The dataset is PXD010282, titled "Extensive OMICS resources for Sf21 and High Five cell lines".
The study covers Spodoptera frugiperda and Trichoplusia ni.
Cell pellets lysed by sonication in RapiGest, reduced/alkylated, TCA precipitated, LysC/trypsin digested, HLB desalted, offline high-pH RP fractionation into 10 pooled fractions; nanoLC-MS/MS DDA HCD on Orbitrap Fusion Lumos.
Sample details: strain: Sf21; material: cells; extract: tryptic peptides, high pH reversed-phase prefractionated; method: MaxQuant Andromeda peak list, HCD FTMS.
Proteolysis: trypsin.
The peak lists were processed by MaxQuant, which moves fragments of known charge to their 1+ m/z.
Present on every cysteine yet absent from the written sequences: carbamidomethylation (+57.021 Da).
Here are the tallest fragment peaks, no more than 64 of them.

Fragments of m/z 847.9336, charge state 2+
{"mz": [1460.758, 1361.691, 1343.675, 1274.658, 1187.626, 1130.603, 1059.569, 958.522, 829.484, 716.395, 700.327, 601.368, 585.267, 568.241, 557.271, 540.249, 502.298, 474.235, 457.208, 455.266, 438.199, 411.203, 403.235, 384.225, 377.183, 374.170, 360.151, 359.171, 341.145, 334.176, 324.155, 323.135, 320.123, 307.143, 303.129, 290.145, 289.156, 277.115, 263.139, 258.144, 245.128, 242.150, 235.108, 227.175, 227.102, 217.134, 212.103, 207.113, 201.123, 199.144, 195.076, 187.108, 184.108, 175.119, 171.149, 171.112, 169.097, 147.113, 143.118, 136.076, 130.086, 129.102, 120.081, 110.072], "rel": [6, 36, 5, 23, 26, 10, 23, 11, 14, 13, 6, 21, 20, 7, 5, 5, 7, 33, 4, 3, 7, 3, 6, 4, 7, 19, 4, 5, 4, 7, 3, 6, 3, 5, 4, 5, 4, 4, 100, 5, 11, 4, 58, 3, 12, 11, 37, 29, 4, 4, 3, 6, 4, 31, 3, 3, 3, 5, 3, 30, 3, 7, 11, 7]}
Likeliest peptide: YAVSSGATEIDVVLDR
Probability correct: 99%
Mods: none | Calculated monoisotopic mass: 1693.8523 Da | Precursor mass error: +0.2 ppm | Explained intensity: 50% | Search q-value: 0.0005 | Observed mass: 1693.853 Da | Order not shown by the fragments: Y1-A2
Fragment annotation:
  136.08 imm. Y
  143.12 internal AV-CO
  169.10 internal VS-H2O
  171.11 internal AV
  171.15 internal VV-CO
  175.12 y1
  187.11 internal VS
  199.14 internal VV
  207.11 a2
  235.11 b2
  258.14 internal AVS
  290.15 y2
  303.13 internal SSGA
  334.18 b3
  403.24 y3
  502.30 y4
  601.37 y5
  716.40 y6
  829.48 y7
  958.52 y8
  1059.57 y9
  1130.60 y10
  1187.63 y11
  1274.66 y12
  1343.68 y13-H2O
  1361.69 y13
  1460.76 y14